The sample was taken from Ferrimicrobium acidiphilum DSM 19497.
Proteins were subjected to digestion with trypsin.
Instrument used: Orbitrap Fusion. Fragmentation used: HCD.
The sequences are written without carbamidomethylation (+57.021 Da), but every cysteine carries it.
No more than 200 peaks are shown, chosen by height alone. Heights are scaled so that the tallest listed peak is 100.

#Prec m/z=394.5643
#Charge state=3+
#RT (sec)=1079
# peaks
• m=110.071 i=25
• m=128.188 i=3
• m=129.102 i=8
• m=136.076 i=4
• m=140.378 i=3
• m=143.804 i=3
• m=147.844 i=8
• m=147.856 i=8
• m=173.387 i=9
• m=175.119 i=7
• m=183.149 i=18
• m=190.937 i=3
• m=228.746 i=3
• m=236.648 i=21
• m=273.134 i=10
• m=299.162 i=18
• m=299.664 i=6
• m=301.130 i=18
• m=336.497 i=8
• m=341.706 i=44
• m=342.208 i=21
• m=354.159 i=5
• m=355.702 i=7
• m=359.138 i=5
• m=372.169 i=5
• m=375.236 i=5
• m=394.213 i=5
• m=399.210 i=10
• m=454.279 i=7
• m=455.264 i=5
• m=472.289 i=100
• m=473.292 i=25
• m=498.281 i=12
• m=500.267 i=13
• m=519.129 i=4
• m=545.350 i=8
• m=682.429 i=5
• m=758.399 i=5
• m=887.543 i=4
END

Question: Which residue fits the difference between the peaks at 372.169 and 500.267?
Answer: The two peaks differ by 128.098; this matches lysine (K), residue mass 128.095.

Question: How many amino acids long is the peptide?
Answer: Residues: 10.

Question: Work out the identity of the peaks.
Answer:
mz,ion
175.119,y1 +R
375.236,y3 +IS
472.289,y4 +P
236.648,y4++
682.429,y6 +PI
301.130,b2 +HY
372.169,b3 +A
500.267,b4 +K
299.162,b5++ +P
355.702,b6++ +I
454.279,y4-H2O
455.264,y4-NH3
354.159,b3-H2O
273.134,a2
110.071,immonium H
136.076,immonium Y
299.664,b5++ 13C
473.292,y4 13C

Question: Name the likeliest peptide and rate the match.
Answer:
#1 HYAKPIPISR, 0.99

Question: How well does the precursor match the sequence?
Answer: theoretical_mz=394.5645; error=-0.5 ppm.